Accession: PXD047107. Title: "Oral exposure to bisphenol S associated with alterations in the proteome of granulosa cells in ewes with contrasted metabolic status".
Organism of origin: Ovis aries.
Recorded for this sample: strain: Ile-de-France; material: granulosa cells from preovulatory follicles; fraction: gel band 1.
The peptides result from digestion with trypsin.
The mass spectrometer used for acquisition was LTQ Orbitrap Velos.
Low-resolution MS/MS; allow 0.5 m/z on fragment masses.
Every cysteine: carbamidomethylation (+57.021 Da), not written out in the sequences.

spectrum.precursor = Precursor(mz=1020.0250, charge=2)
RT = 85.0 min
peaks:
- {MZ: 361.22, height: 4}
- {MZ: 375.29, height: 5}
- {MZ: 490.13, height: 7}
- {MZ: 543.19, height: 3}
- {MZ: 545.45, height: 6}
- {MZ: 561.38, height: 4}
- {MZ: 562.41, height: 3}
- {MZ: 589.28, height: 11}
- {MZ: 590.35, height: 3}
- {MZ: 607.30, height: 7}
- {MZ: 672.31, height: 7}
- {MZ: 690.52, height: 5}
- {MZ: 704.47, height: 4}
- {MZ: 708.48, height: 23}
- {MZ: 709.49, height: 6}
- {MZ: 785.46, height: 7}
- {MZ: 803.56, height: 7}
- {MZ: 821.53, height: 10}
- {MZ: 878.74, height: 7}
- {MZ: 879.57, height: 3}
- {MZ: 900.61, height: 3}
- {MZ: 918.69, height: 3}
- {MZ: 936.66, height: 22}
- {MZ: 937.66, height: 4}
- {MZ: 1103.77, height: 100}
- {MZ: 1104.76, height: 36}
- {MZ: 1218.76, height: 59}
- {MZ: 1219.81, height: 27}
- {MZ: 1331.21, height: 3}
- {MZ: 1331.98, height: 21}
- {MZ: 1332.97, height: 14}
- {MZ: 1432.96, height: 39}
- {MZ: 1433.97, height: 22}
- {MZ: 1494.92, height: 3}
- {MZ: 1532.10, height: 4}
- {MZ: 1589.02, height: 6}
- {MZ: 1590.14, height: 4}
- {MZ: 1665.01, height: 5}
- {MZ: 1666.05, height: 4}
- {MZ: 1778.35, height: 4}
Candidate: ESYAGVTLDPQGIYGIISR
Estimated confidence: very high
Modified residues: none
Calculated monoisotopic mass: 2038.0371 Da
Intensity explained: 84%
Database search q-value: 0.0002
Source protein: Complement C5 (C5, A0AC11CZJ3)
Organism: Ovis aries
Observed mass: 2038.035 Da
Order not shown by the fragments: E1-A4, T7-L8, P10-Q11, G12-Y14, G15-I16, I17-R19
Annotation: 375.29 is y3; 545.45 is y5; 589.28 is b6-H2O; 590.35 is b6-H2O iso1; 607.30 is b6; 708.48 is b7 or y6; 821.53 is b8 or y7; 878.74 is y8; 879.57 is y8 iso1; 918.69 is b9-H2O; 936.66 is b9; 937.66 is b9 iso1; 1103.77 is y10; 1104.76 is y10 iso1; 1218.76 is y11; 1219.81 is y11 iso1; 1331.98 is y12 or b13; 1432.96 is y13; 1433.97 is y13 iso1; 1494.92 is b14; 1532.10 is y14; 1589.02 is y15; 1590.14 is y15 iso1; 1665.01 is b16; 1666.05 is b16 iso1